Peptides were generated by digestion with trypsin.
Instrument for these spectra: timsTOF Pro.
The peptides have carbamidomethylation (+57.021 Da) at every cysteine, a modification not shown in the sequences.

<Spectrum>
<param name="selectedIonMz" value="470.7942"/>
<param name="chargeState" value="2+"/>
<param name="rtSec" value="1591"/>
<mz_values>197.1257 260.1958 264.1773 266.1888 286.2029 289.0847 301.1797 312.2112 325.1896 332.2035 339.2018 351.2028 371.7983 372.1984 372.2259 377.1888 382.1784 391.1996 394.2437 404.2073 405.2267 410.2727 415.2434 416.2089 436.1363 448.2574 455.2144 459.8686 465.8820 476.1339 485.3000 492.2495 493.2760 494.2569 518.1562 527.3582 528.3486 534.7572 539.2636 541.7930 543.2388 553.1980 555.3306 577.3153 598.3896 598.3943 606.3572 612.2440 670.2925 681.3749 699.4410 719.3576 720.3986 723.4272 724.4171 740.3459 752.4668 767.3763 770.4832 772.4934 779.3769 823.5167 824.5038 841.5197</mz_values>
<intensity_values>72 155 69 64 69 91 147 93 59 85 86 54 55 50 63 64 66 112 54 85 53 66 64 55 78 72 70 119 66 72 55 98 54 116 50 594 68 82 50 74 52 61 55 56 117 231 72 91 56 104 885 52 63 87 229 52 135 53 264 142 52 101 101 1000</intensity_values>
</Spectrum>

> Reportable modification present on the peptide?
Modifications to report: none.

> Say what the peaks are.
y2 260.1958
y5 527.3582
y5++ 264.1773
y6 598.3943
y7 699.4410
y8 770.4832
y9 841.5197
y8-H2O 752.4668
y9-H2O 823.5167
y9-NH3 824.5038
b4-H2O 325.1896
b6-H2O 493.2760
int. APVA 339.2018

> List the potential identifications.
VAATAPVALK (0.99)

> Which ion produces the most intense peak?
The peak at m/z 841.5197 belongs to y9, i.e. the last 9 residues (AATAPVALK), charge 1+.